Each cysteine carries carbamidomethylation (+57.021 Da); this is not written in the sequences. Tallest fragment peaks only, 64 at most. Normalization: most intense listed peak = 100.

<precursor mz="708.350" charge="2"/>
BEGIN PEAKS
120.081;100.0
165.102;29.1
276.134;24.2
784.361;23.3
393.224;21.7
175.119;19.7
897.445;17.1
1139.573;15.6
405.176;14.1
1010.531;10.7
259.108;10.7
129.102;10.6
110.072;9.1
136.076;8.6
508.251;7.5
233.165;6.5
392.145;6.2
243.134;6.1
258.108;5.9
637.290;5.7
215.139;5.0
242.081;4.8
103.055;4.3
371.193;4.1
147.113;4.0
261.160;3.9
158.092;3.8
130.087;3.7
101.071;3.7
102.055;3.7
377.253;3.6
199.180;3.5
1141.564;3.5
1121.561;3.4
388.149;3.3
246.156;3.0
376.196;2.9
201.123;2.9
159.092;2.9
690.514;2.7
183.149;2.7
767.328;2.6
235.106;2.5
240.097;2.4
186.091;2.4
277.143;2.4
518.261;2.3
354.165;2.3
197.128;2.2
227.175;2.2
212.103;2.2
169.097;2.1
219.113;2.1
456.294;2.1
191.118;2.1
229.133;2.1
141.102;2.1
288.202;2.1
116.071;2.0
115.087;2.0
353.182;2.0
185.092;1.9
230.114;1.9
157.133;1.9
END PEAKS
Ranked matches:
* FQELIFEDFAR via the M+1 peak, 90%
PTMs: none
Formula: C67H95N15O19
Bond coverage: 9 of 10
Protein: Protein Niban 2 (NIBAN2, Q96TA1)
Taxon: Homo sapiens
Measured neutral mass: 1414.685 Da (M+1 peak)
Explained peaks:
BEGIN PEAKS
120.081;100.0 <imm(F)>
165.102;29.1 <?>
276.134;24.2 <b2>
784.361;23.3 <y6>
393.224;21.7 <y3>
175.119;19.7 <y1>
897.445;17.1 <y7>
1139.573;15.6 <y9>
405.176;14.1 <b3>
1010.531;10.7 <y8>
259.108;10.7 <b2-NH3>
129.102;10.6 <?>
110.072;9.1 <?>
136.076;8.6 <?>
508.251;7.5 <y4>
233.165;6.5 <internal IF-CO>
392.145;6.2 <internal FED>
243.134;6.1 <internal EL>
258.108;5.9 <internal QE>
637.290;5.7 <y5>
215.139;5.0 <internal EL-CO>
242.081;4.8 <?>
103.055;4.3 <?>
371.193;4.1 <internal QEL>
147.113;4.0 <?>
261.160;3.9 <internal IF>
158.092;3.8 <y1-NH3>
130.087;3.7 <?>
101.071;3.7 <imm(Q)>
102.055;3.7 <imm(E)>
377.253;3.6 <?>
199.180;3.5 <internal LI-CO>
1141.564;3.5 <?>
1121.561;3.4 <y9-H2O>
388.149;3.3 <b3-NH3>
246.156;3.0 <y2>
376.196;2.9 <y3-NH3>
201.123;2.9 <?>
159.092;2.9 <?>
690.514;2.7 <?>
183.149;2.7 <?>
767.328;2.6 <y6-NH3>
235.106;2.5 <?>
240.097;2.4 <internal QE-H2O>
186.091;2.4 <?>
277.143;2.4 <?>
518.261;2.3 <b4>
354.165;2.3 <?>
197.128;2.2 <?>
227.175;2.2 <internal LI>
212.103;2.2 <?>
169.097;2.1 <?>
219.113;2.1 <internal FA>
456.294;2.1 <?>
191.118;2.1 <internal FA-CO>
229.133;2.1 <?>
141.102;2.1 <?>
288.202;2.1 <?>
116.071;2.0 <?>
115.087;2.0 <?>
353.182;2.0 <internal QEL-H2O>
185.092;1.9 <?>
230.114;1.9 <internal QE-CO>
157.133;1.9 <?>
END PEAKS

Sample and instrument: The sample was prepared from Homo sapiens. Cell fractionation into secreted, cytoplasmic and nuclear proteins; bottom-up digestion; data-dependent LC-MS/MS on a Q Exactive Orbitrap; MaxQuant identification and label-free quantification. Cleaved with trypsin. How were the ions fragmented? By HCD.